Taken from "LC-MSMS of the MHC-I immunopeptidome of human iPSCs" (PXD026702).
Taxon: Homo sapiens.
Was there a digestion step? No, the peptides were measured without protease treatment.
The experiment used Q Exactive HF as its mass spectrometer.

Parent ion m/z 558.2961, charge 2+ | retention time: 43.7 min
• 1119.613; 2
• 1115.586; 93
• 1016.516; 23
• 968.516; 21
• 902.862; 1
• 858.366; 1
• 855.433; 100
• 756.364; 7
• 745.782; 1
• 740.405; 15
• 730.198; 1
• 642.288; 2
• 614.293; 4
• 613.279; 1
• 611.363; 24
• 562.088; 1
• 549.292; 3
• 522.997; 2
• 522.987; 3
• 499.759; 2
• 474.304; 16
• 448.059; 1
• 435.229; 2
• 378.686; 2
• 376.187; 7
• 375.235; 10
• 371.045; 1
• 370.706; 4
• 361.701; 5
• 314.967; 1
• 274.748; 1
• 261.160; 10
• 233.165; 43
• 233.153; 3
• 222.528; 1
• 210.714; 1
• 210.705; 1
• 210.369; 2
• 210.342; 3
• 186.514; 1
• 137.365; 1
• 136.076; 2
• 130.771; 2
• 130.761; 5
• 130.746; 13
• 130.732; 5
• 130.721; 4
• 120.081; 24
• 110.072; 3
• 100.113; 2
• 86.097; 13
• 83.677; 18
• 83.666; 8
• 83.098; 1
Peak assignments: [(86.10, "immonium L/I"), (110.07, "immonium H"), (120.08, "immonium F"), (233.17, "a2"), (261.16, "b2"), (361.70, "y6-H2O 2+"), (370.71, "y6 2+"), (375.24, "y3"), (376.19, "b3"), (474.30, "y4"), (499.76, "b8 2+"), (549.29, "precursor-H2O 2+"), (611.36, "y5"), (614.29, "a5"), (642.29, "b5"), (740.41, "y6"), (855.43, "y7"), (968.52, "y8"), (1115.59, "precursor")]
Assignment: FIDEHVTRV
Confidence in the match: confident, 99%
Modifications: none
Calculated monoisotopic mass: 1114.5771 Da
Precursor mass error: +0.5 ppm
Explained intensity: 76%
Bonds covered: 7 of 8
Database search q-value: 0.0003
Protein match: IgLON family member 5 (IGLON5, A6NGN9)
Location: 55-63
Observed mass: 1114.578 Da
Order not shown by the fragments: T7-R8